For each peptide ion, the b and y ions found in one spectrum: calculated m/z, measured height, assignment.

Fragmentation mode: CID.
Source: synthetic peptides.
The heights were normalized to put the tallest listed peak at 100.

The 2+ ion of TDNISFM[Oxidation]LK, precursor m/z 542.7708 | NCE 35
1) 217.082=11 <b2+>
2) 260.197=5 <y2+>
3) 331.125=17 <b3+>
4) 407.232=6 <y3+>
5) 434.733=9 <y7++>
6) 444.209=27 <b4+>
7) 492.247=2 <y8++>
8) 531.241=11 <b5+>
9) 554.301=18 <y4+>
10) 641.333=100 <y5+>
11) 678.309=2 <b6+>
12) 754.417=16 <y6+>
13) 825.345=2 <b7+>
14) 868.460=28 <y7+>
15) 938.429=5 <b8+>
16) 983.487=1 <y8+>

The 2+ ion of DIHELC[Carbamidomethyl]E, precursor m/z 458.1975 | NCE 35
1) 148.060=22 <y1+>
2) 229.118=2 <b2+>
3) 308.091=31 <y2+>
4) 344.142=2 <y5++>
5) 366.177=4 <b3+>
6) 384.671=37 <b6++>
7) 400.684=4 <y6++>
8) 421.175=4 <y3+>
9) 495.220=3 <b4+>
10) 550.218=2 <y4+>
11) 608.304=40 <b5+>
12) 687.277=7 <y5+>
13) 768.334=100 <b6+>

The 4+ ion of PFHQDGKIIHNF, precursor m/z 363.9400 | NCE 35
1) 166.086=12 <y1+>
2) 191.597=12 <b3++>
3) 245.128=4 <b2+>
4) 255.627=6 <b4++>
5) 270.801=1 <b7+++>
6) 280.129=9 <y2+>
7) 308.496=4 <b8+++>
8) 313.140=19 <b5++>
9) 322.182=9 <y5++>
10) 341.651=12 <b6++>
11) 346.191=17 <b9+++>
12) 357.858=3 <y9+++>
13) 382.187=19 <b3+>
14) 386.229=9 <y6++>
15) 391.877=59 <b10+++>
16) 403.544=4 <y10+++>
17) 405.698=22 <b7++>
18) 414.740=19 <y7++>
19) 417.188=4 <y3+>
20) 429.891=100 <b11+++>
21) 452.567=20 <y11+++>
22) 462.240=3 <b8++>
23) 472.253=7 <y8++>
24) 510.246=1 <b4+>
25) 530.272=9 <y4+>
26) 536.283=10 <y9++>
27) 587.312=16 <b10++>
28) 604.812=4 <y10++>
29) 625.273=7 <b5+>
30) 643.356=3 <y5+>
31) 682.294=1 <b6+>